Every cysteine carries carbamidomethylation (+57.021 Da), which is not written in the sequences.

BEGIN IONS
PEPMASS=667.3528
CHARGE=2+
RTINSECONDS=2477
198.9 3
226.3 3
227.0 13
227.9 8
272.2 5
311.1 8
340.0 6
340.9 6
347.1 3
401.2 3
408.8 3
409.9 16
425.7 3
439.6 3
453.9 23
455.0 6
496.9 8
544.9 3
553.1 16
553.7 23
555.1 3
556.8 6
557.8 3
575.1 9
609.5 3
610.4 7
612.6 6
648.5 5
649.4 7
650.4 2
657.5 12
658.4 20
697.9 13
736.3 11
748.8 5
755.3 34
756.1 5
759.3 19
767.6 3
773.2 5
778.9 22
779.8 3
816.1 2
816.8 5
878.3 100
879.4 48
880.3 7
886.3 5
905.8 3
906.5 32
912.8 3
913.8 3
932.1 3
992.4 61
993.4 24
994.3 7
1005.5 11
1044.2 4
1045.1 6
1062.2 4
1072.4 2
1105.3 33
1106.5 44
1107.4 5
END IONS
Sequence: LNGYLDCLIPR, probability 80%; or NLTVFPENMLR, probability 5%
The fragments do not clearly separate these candidates.
Neutral mass: 1332.691 Da
Fragment annotation for the leading candidate: 1106.5 y(9) | 553.7 y(9)++ | 773.2 y(6) | 272.2 y(2) | 886.3 y(7) | 1107.4 y(9) M+1

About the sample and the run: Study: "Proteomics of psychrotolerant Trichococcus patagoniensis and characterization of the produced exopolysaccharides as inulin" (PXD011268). Sample organism: Trichococcus patagoniensis. Experimental condition: strain: DSM 18806T; material: cells; treatment: growth at 30 °C; extract: French press lysate, in-gel tryptic digest; fraction: gel slice b. Proteins were subjected to digestion with trypsin. Precursors were fragmented using CID; instrument: LTQ Orbitrap. Fragment masses are of low resolution, good to about 0.5 m/z.